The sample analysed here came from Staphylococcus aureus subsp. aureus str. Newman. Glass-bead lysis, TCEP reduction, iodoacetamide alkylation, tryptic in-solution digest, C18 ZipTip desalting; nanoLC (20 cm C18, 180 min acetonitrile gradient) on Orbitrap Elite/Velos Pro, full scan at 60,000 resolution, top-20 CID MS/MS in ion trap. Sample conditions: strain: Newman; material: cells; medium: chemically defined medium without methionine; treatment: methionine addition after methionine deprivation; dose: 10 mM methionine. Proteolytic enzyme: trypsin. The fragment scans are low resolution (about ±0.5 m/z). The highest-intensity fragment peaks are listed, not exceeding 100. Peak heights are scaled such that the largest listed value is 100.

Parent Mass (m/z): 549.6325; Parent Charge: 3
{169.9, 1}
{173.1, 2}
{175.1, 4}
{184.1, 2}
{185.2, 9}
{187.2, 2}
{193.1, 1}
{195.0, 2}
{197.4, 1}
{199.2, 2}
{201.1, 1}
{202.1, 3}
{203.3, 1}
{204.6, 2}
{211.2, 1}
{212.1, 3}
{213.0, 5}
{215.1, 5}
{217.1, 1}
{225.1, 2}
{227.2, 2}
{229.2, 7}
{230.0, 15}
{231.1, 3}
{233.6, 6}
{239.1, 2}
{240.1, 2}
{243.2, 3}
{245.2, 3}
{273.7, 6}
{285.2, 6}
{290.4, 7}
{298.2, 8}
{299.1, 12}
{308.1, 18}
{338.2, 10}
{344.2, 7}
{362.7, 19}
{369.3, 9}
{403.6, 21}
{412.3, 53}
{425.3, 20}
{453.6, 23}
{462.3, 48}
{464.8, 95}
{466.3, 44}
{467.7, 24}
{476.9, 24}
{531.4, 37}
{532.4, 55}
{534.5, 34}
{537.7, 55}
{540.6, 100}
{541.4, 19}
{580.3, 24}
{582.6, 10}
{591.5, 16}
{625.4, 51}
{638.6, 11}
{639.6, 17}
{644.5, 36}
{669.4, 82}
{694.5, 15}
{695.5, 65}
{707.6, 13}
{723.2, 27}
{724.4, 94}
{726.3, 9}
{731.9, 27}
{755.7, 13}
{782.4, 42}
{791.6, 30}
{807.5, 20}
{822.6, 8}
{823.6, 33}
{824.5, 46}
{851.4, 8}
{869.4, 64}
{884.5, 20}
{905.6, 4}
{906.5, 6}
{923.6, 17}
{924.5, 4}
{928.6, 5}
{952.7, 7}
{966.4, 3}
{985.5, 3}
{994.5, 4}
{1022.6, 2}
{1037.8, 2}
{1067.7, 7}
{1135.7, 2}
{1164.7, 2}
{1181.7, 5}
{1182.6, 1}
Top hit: K(+8.01)TNSSVVVEDNPAIR(+10.01)
Confidence: very high
Modifications: a heavy SILAC label on K1 and a heavy SILAC label on R15
Formula: C56[13C]12H117N15[15N]6O25
Theoretical neutral mass: 1645.8754 Da
Error: +0.2 ppm
Backbone bonds with an ion: 9 of 14
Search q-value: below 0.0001
Source protein: Large ribosomal subunit protein uL30 (rpmD, A6QJ74)
Protein positions: 30-44
Observed mass: 1645.876 Da
Labelled peaks:
y1: 185.2
y2: 298.2
b7²⁺: 362.7
y3: 369.3
b8²⁺: 412.3
y8²⁺: 462.3
y4: 466.3
b9²⁺: 476.9
b10²⁺: 534.5
y5: 580.3
b11-H2O²⁺: 582.6
b11²⁺: 591.5
b6: 625.4
y12-H2O²⁺ or b12²⁺: 639.6
y6: 695.5
b14-H2O²⁺: 723.2
b7: 724.4
b14²⁺: 731.9
b8: 823.6
y7: 824.5
y8-H2O: 905.6
y8-NH3: 906.5
y8: 923.6
y8 isotope: 924.5
b9: 952.7
y9: 1022.6
b10: 1067.7
b11-NH3: 1164.7
b11: 1181.7
b11 isotope: 1182.6